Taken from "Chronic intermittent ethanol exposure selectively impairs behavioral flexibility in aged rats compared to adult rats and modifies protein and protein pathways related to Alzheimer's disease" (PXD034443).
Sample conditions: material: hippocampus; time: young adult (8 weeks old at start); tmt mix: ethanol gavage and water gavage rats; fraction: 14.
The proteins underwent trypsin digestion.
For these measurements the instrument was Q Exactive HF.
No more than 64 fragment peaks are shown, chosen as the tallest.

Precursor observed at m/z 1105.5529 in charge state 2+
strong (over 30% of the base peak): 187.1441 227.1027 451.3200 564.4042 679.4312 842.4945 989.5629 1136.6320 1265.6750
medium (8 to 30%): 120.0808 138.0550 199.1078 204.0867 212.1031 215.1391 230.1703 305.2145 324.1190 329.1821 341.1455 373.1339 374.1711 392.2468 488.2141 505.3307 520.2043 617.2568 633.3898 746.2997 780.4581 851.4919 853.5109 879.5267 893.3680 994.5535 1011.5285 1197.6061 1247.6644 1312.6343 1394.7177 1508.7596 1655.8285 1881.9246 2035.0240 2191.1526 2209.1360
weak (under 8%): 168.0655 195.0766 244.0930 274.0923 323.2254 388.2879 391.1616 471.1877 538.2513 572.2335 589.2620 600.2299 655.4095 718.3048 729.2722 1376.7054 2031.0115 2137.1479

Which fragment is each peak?
* 451.3200 = y1 +K(tmtpro)
* 564.4042 = y2 +I
* 679.4312 = y3 +D
* 842.4945 = y4 +Y
* 989.5629 = y5 +F
* 1136.6320 = y6 +F
* 1265.6750 = y7 +E
* 1394.7177 = y8 +E
* 1508.7596 = y9 +N
* 1655.8285 = y10 +F
* 1881.9246 = y12 +PE
* 215.1391 = b2 +TL
* 329.1821 = b3 +N
* 1247.6644 = y7-H2O
* 1376.7054 = y8-H2O
* 538.2513 = b5-NH3
* 187.1441 = a2
* 199.1078 = PE-CO internal
* 212.1031 = NP internal
* 227.1027 = PE internal
* 244.0930 = NE internal
* 341.1455 = NPE internal
* 373.1339 = NEE internal
* 374.1711 = PEF internal
* 391.1616 = EFN internal
* 488.2141 = NPEF internal
* 520.2043 = EFNE internal
* 617.2568 = PEFNE internal
* 746.2997 = PEFNEE internal
* 120.0808 = imm F
* 305.2145 = tag ion

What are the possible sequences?
TLNPEFNEEFFYDIK(tmtpro)
Confidence: 99%

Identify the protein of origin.
Rabphilin-3A (Rph3a, P47709), residues 602 to 616.

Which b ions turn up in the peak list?
b2 and b3.